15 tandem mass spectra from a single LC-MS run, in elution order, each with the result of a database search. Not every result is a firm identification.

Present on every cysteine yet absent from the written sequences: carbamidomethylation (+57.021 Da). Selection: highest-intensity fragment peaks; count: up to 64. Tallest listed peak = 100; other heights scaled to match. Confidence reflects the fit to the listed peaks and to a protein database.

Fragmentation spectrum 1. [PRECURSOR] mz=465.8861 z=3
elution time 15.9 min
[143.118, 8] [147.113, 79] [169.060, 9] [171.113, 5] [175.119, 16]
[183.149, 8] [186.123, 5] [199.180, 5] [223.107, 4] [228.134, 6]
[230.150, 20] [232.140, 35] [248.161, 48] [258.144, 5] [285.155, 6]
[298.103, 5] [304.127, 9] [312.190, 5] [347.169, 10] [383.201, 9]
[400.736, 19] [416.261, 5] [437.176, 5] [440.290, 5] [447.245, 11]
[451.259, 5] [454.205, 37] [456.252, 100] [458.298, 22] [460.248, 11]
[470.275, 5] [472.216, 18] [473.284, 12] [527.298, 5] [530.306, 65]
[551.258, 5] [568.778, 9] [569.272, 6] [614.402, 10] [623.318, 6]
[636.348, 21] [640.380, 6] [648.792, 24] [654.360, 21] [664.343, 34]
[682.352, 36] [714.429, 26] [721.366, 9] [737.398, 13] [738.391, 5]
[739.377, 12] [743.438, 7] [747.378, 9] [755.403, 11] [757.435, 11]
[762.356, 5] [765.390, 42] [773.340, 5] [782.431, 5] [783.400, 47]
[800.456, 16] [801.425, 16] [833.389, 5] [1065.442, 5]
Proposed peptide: VCNRNEYLDGR (0.90)
Mods: only the fixed ones; Chemical formula: C56H90N20O20S; Theoretical neutral mass: 1394.6361 Da; Mass error: +0.3 ppm; Protein: Plasminogen (PLG, P06868)
Interpreted peaks:
* 175.119 = y1
* 232.140 = y2
* 347.169 = y3
* 460.248 = y4
* 568.778 = y9++
* 623.318 = y5
* 648.792 = y10++
* 773.340 = b6

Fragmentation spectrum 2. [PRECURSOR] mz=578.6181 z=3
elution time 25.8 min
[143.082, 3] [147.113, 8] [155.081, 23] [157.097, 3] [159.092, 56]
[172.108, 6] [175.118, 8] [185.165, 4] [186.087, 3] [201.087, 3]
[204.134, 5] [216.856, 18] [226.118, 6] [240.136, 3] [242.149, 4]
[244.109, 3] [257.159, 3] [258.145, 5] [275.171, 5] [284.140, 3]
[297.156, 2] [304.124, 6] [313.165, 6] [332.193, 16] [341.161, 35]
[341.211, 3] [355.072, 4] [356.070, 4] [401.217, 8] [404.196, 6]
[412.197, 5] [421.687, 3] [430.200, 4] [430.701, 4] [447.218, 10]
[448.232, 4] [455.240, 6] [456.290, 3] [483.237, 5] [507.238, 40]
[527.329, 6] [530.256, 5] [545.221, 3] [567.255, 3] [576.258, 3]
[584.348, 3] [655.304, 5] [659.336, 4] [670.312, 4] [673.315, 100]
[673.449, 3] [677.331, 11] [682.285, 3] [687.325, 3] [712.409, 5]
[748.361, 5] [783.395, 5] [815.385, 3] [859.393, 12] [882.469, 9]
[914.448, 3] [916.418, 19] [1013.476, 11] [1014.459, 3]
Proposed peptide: RVTVAGQNCAFEPER (0.90)
Mods: only the fixed ones; Chemical formula: C72H116N24O24S; Theoretical neutral mass: 1732.8315 Da; Mass error: +0.6 ppm; Protein: Plexin-B2 (PLXNB2, G3X755)
Interpreted peaks:
* 175.118 = y1
* 401.217 = y3
* 456.290 = b4
* 527.329 = b5
* 530.256 = y4
* 584.348 = b6
* 712.409 = b7
* 748.361 = y6
Likely also present: AAPGWPEDGAGK [z=2] - b2 143.082, y1 147.113, y2 204.134, b3 240.136, y3 275.171, b4 297.156, y4 332.193, y5 447.218, b5 483.237, y6 576.258, y7 673.315, y8 859.393, y9 916.418

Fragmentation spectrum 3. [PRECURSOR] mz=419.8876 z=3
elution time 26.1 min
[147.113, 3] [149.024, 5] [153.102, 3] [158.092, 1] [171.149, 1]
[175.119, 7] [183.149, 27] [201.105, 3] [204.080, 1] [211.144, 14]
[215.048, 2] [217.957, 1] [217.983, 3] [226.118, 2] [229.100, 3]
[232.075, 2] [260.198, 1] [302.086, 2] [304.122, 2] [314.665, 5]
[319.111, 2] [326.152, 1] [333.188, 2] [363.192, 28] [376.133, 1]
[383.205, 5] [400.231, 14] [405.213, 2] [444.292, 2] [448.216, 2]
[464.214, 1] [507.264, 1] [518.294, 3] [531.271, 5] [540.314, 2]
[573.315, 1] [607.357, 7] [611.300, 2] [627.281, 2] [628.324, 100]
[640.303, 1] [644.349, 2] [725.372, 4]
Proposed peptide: KGDYYIINGSK (0.90)
Mods: none; Chemical formula: C57H88N14O18; Theoretical neutral mass: 1256.6401 Da; Mass error: +0.7 ppm; Protein: Short/branched chain specific acyl-CoA dehydrogenase, mitochondrial (ACADSB, Q5EAD4)
Interpreted peaks:
* 147.113 = y1
* 405.213 = y4
* 464.214 = b4
* 518.294 = y5
* 627.281 = b5

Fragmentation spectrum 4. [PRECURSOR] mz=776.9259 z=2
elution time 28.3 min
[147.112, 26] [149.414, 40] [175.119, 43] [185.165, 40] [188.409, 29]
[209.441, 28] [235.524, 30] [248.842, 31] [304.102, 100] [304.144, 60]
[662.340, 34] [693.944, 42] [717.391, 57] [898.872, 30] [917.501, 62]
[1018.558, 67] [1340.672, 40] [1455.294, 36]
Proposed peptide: LVQGHTTVAELTQR (0.90)
Mods: none; Chemical formula: C66H113N21O22; Theoretical neutral mass: 1551.8369 Da; Mass error: +0.2 ppm; Protein: Plectin (PLEC, A0A3Q1MRS3)
Interpreted peaks:
* 175.119 = y1
* 185.165 = a2
* 662.340 = y12-NH3++
* 717.391 = y6
* 917.501 = y8
* 1018.558 = y9
* 1340.672 = y12

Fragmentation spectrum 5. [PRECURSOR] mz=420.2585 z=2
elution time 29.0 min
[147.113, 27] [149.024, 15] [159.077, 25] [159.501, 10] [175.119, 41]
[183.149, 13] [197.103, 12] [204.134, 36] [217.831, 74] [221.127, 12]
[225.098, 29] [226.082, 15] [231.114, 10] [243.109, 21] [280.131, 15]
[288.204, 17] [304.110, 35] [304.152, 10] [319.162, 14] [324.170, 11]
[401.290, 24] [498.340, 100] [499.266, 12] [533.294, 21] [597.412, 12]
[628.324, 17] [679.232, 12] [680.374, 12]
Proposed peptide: QNVPIIR (0.99)
Mods: none; Chemical formula: C37H66N12O10; Theoretical neutral mass: 838.5025 Da; Mass error: -0.0 ppm; Protein: Vacuolar protein sorting-associated protein 53 homolog (VPS53, E1BJW7)
Interpreted peaks:
* 175.119 = y1
* 225.098 = b2-H2O
* 226.082 = b2-NH3
* 243.109 = b2
* 288.204 = y2
* 324.170 = b3-H2O
* 401.290 = y3
* 498.340 = y4
* 597.412 = y5

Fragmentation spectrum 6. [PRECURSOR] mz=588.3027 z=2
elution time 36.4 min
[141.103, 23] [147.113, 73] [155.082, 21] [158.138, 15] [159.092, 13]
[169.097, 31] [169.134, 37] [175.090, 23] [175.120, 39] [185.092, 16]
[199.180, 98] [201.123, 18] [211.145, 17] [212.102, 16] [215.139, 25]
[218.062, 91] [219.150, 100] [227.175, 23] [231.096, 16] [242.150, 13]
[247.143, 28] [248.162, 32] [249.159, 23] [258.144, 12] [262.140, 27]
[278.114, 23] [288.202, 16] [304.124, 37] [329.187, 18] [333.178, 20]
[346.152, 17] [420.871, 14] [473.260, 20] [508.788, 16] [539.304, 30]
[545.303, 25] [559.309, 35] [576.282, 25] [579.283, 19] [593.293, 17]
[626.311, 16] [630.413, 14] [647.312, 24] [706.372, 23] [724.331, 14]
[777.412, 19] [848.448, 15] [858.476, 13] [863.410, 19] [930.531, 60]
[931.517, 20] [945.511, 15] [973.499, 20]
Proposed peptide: ETPAAFPDTVK (0.99)
Mods: none; Chemical formula: C53H82N12O18; Theoretical neutral mass: 1174.5870 Da; Mass error: +3.3 ppm; Protein: Neurobeachin (NBEA, A0A3Q1MIS5)
Interpreted peaks:
* 147.113 = y1
* 231.096 = b2
* 473.260 = y9++
* 559.309 = y5
* 706.372 = y6
* 777.412 = y7
* 848.448 = y8
* 945.511 = y9

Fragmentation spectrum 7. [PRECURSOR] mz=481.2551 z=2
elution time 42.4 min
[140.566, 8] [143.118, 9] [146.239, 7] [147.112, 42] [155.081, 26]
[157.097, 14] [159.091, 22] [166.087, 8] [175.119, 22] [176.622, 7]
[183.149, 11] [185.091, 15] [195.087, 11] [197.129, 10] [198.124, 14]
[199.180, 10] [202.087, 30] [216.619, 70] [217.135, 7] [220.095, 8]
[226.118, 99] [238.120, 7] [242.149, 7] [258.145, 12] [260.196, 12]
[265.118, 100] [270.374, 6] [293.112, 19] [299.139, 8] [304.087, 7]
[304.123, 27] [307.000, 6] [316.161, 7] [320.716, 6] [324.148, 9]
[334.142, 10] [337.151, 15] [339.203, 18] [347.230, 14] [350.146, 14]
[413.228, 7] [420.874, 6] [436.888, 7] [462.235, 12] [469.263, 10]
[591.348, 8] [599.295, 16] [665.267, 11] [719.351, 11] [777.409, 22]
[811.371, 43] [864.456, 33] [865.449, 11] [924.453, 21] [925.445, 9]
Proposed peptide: PSADLMSLK (0.99)
Mods: none; Chemical formula: C41H72N10O14S; Theoretical neutral mass: 960.4950 Da; Mass error: +0.7 ppm; Protein: sphinganine-1-phosphate aldolase (SGPL1, A0A3Q1LM94)
Interpreted peaks:
* 147.112 = y1
* 157.097 = a2
* 185.091 = b2
* 238.120 = b3-H2O
* 260.196 = y2
* 347.230 = y3
* 591.348 = y5
* 777.409 = y7
* 864.456 = y8
Likely also present: YEPQLPDHWEK [z=3] - b2 293.112, y3 462.235, y4 599.295, y6 811.371, y7 924.453

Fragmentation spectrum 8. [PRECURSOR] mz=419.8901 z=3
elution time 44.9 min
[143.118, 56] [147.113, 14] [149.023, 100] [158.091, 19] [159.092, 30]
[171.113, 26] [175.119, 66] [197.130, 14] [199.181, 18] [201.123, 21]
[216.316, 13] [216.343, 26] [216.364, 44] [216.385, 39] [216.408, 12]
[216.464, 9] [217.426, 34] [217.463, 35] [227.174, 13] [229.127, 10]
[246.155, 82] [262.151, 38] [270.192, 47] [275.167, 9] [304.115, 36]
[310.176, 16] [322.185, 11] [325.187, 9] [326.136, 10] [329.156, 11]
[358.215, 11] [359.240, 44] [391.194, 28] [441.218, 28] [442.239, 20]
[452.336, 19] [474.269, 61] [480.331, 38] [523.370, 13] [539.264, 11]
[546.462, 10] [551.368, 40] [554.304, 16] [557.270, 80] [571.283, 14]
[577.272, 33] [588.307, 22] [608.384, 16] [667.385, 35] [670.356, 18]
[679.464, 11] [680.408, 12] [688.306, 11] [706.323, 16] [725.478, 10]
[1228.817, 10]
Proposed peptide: DGRLDLNDLAR (0.99)
Mods: none; Chemical formula: C51H88N18O19; Theoretical neutral mass: 1256.6473 Da; Mass error: +0.9 ppm; Protein: Secretagogin (SCGN, A5PJN0)
Interpreted peaks:
* 158.091 = y1-NH3
* 175.119 = y1
* 229.127 = y2-NH3
* 246.155 = y2
* 329.156 = b3
* 359.240 = y3
* 442.239 = b4
* 474.269 = y4
* 539.264 = b5-H2O
* 557.270 = b5
* 571.283 = y5-NH3
* 588.307 = y5
* 670.356 = b6

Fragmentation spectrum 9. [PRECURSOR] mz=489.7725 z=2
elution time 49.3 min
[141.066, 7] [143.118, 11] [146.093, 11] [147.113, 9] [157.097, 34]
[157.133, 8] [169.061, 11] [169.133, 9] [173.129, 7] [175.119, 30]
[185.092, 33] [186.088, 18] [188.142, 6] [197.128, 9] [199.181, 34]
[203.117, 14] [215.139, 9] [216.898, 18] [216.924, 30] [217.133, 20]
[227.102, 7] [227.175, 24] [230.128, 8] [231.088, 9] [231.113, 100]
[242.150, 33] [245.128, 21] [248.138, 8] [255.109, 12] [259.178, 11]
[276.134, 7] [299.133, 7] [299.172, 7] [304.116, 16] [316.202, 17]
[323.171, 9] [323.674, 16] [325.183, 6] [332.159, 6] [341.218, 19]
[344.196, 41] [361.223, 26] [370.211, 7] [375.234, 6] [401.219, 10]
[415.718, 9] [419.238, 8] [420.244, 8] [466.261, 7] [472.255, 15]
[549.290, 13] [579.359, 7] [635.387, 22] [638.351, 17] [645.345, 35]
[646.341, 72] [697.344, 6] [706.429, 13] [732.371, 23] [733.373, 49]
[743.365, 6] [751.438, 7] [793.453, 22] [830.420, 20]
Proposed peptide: ANSAFLSLR (0.90)
Mods: none; Chemical formula: C43H71N13O13; Theoretical neutral mass: 977.5294 Da; Mass error: +1.0 ppm; Protein: Tissue factor (F3, P30931)
Interpreted peaks:
* 169.061 = b2-NH3
* 175.119 = y1
* 186.088 = b2
* 245.128 = a3
* 255.109 = b3-H2O
* 375.234 = y3
* 635.387 = y5
* 706.429 = y6
* 793.453 = y7

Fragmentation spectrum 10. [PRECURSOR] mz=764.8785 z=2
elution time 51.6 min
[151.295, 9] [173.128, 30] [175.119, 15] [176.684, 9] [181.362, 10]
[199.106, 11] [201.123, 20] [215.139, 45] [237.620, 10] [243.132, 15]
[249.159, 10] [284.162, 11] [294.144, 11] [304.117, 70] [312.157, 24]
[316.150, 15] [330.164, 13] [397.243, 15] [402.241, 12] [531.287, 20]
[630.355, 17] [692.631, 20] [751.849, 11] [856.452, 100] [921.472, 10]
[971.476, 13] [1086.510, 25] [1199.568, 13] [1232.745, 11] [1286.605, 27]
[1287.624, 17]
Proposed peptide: ELSLDDPEVEQVR (0.99)
Mods: none; Chemical formula: C64H105N17O26; Theoretical neutral mass: 1527.7417 Da; Mass error: +0.5 ppm
Interpreted peaks:
* 173.128 = LS-CO internal
* 175.119 = y1
* 201.123 = LS internal
* 215.139 = a2
* 243.132 = b2
* 312.157 = b3-H2O
* 316.150 = SLD internal
* 330.164 = b3
* 402.241 = y3
* 531.287 = y4
* 630.355 = y5
* 856.452 = y7
* 971.476 = y8
* 1086.510 = y9
* 1199.568 = y10
* 1286.605 = y11

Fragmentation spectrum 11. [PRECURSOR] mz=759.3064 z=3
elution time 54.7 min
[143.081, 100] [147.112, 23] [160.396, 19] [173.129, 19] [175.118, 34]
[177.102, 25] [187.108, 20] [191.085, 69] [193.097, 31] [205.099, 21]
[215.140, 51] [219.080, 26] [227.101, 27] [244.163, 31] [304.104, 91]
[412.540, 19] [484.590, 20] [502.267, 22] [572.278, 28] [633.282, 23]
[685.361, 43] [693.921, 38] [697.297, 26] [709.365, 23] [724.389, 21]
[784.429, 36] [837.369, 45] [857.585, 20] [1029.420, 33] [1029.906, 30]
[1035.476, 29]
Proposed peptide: SMGYDDVDYGMMSDYGTGRR (0.60)
Interpreted peaks:
* 175.118 = y1
* 191.085 = a2
* 219.080 = b2
* 697.297 = y12++
* 709.365 = y6
* 1029.420 = y18++

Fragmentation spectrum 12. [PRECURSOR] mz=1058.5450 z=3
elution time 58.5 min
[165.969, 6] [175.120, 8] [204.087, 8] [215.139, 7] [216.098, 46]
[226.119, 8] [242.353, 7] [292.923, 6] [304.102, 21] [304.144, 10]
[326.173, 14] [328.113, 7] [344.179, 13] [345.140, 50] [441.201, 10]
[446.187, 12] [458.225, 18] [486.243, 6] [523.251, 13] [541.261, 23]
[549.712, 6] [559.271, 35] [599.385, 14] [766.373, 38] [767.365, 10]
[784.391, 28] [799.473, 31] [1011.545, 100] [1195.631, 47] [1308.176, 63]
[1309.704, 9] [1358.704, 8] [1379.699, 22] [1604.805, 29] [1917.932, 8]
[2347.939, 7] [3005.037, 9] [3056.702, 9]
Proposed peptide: SQELTPGAPPPGPQPRPPTAADPDAEPTLLR (0.90)
Mods: none; Chemical formula: C139H221N39O46; Theoretical neutral mass: 3172.6153 Da; Mass error: -0.7 ppm; Protein: Laminin subunit alpha-5 (LAMA5, A0A3Q1MA79)
Interpreted peaks:
* 175.120 = y1
* 215.139 = LT internal
* 216.098 = b2
* 226.119 = PQ internal
* 326.173 = ELT-H2O internal
* 328.113 = b3-NH3
* 344.179 = ELT internal
* 345.140 = b3
* 441.201 = b4-NH3
* 458.225 = b4
* 541.261 = b5-H2O
* 559.271 = b5
* 599.385 = y5
* 766.373 = b8-H2O
* 767.365 = b8-NH3
* 784.391 = b8
* 799.473 = y7
* 1011.545 = y9
* 1195.631 = y23++
* 1308.176 = y26++
* 1358.704 = y27++

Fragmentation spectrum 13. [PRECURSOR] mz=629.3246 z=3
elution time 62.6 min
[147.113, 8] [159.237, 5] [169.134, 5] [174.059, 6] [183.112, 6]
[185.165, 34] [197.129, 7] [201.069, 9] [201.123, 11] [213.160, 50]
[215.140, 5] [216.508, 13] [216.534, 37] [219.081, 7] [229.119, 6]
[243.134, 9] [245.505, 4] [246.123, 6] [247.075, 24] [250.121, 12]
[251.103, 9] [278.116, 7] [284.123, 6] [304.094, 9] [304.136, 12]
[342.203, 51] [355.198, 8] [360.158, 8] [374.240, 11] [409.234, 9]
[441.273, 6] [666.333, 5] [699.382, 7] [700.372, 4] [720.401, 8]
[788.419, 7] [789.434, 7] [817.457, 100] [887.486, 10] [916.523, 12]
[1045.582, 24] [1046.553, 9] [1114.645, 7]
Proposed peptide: MDIEGPEVKVEGLDGGLK (0.90)
Mods: none; Chemical formula: C81H136N20O29S; Theoretical neutral mass: 1884.9503 Da; Mass error: +0.9 ppm; Protein: AHNAK nucleoprotein (AHNAK, A0A3Q1NE82)
Interpreted peaks:
* 147.113 = y1
* 219.081 = a2
* 247.075 = b2
* 360.158 = b3
* 374.240 = y4
* 699.382 = y14++
* 788.419 = y8
* 887.486 = y9
* 1114.645 = y11

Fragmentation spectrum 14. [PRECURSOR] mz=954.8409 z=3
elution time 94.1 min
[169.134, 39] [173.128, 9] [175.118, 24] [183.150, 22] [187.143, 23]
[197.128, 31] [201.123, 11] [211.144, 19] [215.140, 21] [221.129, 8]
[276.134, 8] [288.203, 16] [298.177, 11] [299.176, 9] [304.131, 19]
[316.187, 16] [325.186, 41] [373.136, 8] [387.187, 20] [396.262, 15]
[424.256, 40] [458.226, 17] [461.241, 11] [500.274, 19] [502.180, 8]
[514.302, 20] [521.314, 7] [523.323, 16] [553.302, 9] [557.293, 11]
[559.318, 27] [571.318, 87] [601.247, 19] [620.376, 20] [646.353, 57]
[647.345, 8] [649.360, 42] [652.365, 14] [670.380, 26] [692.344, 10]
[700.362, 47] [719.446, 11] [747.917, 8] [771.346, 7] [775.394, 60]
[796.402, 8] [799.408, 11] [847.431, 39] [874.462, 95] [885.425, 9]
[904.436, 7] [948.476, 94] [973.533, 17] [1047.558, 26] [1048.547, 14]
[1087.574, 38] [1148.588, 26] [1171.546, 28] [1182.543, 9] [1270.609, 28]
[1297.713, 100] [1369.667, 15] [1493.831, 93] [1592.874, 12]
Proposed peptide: LSDALAVEDEQVVPVPLNVVESPTSVR (0.99)
Mods: none; Chemical formula: C125H208N32O44; Theoretical neutral mass: 2861.5022 Da; Mass error: -0.5 ppm; Protein: Kinectin 1 (KTN1, A0AAA9SFW6)
Interpreted peaks:
* 169.134 = VP-CO internal
* 173.128 = a2
* 175.118 = y1
* 183.150 = PL-CO internal
* 197.128 = VP internal
* 201.123 = b2
* 211.144 = PL internal
* 325.186 = PLN internal
* 373.136 = DEQ internal
* 387.187 = b4
* 424.256 = QVVP internal
* 500.274 = b5
* 502.180 = EDEQ internal
* 523.323 = PLNVV internal
* 553.302 = b6-H2O
* 559.318 = y5
* 620.376 = PVPLNV internal
* 646.353 = y6
* 649.360 = y12++
* 652.365 = b7-H2O
* 670.380 = b7
* 775.394 = y7
* 799.408 = b8
* 874.462 = y8
* 973.533 = y9
* 1087.574 = y10
* 1171.546 = b11
* 1270.609 = b12
* 1297.713 = y12
* 1369.667 = b13
* 1493.831 = y14

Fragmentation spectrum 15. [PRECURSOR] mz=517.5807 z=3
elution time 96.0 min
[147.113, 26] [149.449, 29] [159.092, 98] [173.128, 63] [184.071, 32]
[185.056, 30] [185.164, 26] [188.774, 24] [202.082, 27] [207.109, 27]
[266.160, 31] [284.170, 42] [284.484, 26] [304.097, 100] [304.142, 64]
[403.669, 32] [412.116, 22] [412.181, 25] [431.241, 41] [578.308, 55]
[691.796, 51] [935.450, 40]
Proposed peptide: NDSIWDELFFHK (0.90)
Mods: none; Chemical formula: C73H99N17O21; Theoretical neutral mass: 1549.7201 Da; Mass error: +0.1 ppm; Protein: Long-chain-fatty-acid--CoA ligase (ACSL6, A0A3Q1NEA4)
Interpreted peaks:
* 147.113 = y1
* 159.092 = imm. W
* 202.082 = a2
* 266.160 = y2-H2O
* 284.170 = y2
* 412.181 = b4-H2O
* 431.241 = y3
* 578.308 = y4
* 935.450 = y7

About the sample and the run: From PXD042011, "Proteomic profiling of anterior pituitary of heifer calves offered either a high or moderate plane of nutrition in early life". Source species: Bos taurus. Sample details: material: anterior pituitary; time: 21 weeks of age. Enzyme used for proteolysis: trypsin. How were the spectra acquired? On Q Exactive HF, using HCD.